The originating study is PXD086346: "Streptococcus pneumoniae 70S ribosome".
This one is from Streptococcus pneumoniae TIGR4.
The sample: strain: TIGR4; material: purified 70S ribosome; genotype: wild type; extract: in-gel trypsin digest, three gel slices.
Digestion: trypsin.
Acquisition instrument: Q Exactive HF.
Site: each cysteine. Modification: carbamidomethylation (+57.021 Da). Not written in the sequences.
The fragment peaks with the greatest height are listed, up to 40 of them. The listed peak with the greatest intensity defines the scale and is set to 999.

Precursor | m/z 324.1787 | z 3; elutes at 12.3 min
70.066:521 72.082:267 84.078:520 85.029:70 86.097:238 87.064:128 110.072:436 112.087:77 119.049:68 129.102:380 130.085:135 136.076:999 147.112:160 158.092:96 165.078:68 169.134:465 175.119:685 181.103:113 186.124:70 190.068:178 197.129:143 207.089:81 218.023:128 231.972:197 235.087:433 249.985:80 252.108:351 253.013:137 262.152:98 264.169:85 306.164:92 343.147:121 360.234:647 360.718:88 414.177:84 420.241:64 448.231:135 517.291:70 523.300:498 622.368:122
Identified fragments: y1+ at 175.119; y3+ at 360.234; y4+ at 523.300; y4++ at 262.152; y5+ at 622.368; b2+ at 252.108; b4+ at 448.231; y1-NH3+ at 158.092; int. PV-CO at 169.134; int. GK at 186.124; int. PV at 197.129; imm P at 70.066; imm V at 72.082; imm H at 110.072; imm R-NH3 at 112.087; imm Y at 136.076
Call: NHPVYGKR, almost certain, 99%
PTMs: none
Calculated mass: 969.5144 Da
Precursor error: -0.2 ppm
Matched intensity: 60%
Backbone bonds with an ion: 5 of 7
Residues the ladder does not order: N1-H2, G6-K7